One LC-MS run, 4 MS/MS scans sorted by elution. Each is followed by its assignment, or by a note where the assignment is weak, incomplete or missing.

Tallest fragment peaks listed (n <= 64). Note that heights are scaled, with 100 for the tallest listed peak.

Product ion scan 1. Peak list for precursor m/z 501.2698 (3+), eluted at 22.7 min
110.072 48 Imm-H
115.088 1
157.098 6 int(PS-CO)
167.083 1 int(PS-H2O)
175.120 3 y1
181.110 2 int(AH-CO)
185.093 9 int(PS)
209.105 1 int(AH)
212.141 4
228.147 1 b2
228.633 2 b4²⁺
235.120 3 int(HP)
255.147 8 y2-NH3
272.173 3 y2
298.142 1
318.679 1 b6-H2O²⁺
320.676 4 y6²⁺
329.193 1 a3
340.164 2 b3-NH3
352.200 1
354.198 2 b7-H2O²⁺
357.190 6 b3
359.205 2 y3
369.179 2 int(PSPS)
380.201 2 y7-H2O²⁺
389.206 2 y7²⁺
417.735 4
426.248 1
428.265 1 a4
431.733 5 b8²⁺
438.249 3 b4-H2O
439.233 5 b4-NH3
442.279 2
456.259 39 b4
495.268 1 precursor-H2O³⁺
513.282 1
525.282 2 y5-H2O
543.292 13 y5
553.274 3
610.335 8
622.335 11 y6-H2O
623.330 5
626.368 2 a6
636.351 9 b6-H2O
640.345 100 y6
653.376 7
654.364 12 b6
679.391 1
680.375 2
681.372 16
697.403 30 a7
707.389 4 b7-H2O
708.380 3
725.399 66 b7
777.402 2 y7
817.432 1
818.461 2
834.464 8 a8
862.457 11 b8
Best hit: RAEVPTAHPSPSPR
Probability: 0.99
Modifications: none | Precursor mass error: +5.2 ppm | Source protein: Programmed cell death protein 1 (PDCD1, Q15116) | Taxon: Homo sapiens | Measured neutral mass: 1500.788 Da | Residues whose order the peaks leave open: R1-A2, P5-T6, S10-P11

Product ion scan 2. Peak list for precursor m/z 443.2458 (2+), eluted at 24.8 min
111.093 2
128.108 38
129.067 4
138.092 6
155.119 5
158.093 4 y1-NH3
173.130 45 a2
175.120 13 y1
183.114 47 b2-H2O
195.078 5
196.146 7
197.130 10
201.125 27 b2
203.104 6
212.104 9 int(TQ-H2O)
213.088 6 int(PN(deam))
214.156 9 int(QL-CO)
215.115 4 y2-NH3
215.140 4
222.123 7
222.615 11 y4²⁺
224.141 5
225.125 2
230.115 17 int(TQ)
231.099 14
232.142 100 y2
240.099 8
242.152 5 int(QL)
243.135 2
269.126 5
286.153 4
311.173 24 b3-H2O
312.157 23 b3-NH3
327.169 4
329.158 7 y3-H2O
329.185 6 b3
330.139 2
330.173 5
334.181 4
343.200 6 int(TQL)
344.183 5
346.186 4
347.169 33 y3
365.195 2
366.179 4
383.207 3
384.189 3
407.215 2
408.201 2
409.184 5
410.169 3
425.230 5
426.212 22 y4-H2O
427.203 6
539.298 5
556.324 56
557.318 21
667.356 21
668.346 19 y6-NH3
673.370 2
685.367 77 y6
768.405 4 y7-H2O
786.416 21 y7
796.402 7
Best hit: VTQLPN(deam)GR
Probability: 0.95
Next best: VTQ(deam)LPNGR (0.05)
Same sequence; the site is what is uncertain.
Modifications: deamidation on N6 | Precursor mass error: +6.2 ppm | Source protein: Programmed cell death protein 1 (PDCD1, Q15116) | Taxon: Homo sapiens | Measured neutral mass: 884.477 Da | Residues whose order the peaks leave open: none

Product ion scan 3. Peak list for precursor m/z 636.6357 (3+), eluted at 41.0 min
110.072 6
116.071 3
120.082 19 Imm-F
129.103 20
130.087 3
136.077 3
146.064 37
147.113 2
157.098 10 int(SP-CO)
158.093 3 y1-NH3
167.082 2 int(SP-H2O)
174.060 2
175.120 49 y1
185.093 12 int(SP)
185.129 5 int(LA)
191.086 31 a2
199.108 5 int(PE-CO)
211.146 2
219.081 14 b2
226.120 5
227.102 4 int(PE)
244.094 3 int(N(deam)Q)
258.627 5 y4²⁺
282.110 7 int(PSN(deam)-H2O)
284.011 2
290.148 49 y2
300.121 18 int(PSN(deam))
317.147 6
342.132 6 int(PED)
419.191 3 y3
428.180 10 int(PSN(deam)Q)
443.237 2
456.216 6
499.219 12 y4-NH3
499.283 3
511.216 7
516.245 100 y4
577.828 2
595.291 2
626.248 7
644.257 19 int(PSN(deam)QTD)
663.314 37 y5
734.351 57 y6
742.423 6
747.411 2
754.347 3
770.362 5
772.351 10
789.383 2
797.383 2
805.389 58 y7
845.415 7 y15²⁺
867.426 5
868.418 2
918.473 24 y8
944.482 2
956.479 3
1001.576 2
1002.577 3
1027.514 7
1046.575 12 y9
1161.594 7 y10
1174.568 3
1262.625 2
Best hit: MSPSN(deam)QTDKLAAFPEDR
Probability: 0.65
Next best: MSPSNQ(deam)TDKLAAFPEDR (0.30)
Same sequence; the site is what is uncertain.
Source protein: Programmed cell death protein 1 (PDCD1, Q15116) | Taxon: Homo sapiens | Measured neutral mass: 1906.885 Da

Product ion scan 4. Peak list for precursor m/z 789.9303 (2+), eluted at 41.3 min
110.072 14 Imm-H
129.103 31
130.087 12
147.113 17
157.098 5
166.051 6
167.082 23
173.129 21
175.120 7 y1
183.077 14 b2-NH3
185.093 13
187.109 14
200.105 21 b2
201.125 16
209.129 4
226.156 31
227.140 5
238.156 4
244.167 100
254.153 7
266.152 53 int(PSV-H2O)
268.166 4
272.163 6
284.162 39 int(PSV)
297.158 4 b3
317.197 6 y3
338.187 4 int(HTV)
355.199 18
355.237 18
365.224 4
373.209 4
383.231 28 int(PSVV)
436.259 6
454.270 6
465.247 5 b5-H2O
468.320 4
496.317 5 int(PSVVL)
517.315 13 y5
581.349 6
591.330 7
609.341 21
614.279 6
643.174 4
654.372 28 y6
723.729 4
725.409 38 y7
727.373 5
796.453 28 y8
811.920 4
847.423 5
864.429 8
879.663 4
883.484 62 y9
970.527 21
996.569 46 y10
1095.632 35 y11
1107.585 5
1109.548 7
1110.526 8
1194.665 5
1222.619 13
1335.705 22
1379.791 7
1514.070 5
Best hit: AQPSVVLSAAHTVAAR picked at isotope +1
Probability: 0.90
Modifications: none | Source protein: Patatin-like phospholipase domain-containing protein 6 (PNPLA6, Q8IY17) | Taxon: Homo sapiens | Measured neutral mass: 1577.846 Da (M+1 peak) | Residues whose order the peaks leave open: A1-Q2, S4-V5, T12-V13
Probably mixed in: SLATVHPDSSNLIPK/2 at m/z 789.93, with y1 at 147.11; b2 at 201.13; y2 at 244.17; b3 at 272.16; b4 at 373.21; b6 at 609.34; y9 at 970.53; y10 at 1107.59; b12 at 1222.62; b13 at 1335.71

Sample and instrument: This sample is of Homo sapiens origin. The digest was prepared with trypsin. MS/MS fragmentation: HCD.